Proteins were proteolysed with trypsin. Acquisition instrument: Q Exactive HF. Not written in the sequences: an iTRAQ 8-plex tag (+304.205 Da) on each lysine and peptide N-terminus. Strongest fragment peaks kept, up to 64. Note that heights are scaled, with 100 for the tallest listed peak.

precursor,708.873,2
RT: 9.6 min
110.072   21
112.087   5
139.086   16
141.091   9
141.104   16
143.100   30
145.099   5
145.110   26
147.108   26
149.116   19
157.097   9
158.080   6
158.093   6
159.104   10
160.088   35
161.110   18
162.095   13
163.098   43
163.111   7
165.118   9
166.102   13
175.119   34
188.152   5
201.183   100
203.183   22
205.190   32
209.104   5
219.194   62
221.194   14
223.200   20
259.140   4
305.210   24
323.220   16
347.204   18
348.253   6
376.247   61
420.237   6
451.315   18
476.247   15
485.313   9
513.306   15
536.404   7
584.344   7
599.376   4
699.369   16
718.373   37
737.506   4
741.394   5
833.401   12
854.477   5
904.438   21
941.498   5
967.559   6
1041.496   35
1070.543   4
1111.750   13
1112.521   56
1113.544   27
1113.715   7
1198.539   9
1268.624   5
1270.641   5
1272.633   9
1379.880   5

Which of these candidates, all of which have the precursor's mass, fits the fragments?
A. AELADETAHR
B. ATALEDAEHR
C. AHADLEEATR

C, namely AHADLEEATR. Number of matched b and y ions: 3 for A, 3 for B and 13 for C.

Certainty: 0.99
Fragment annotation: 110.072: immonium H, 112.087: immonium R-NH3, 158.093: y1-NH3, 175.119: y1, 259.140: y2-NH3, 305.210: cleaved tag, 347.204: y3, 348.253: a1, 376.247: b1, 476.247: y4, 485.313: a2, 513.306: b2, 584.344: b3, 699.369: b4, 718.373: y6, 833.401: y7, 904.438: y8, 941.498: b6, 1041.496: y9, 1070.543: b7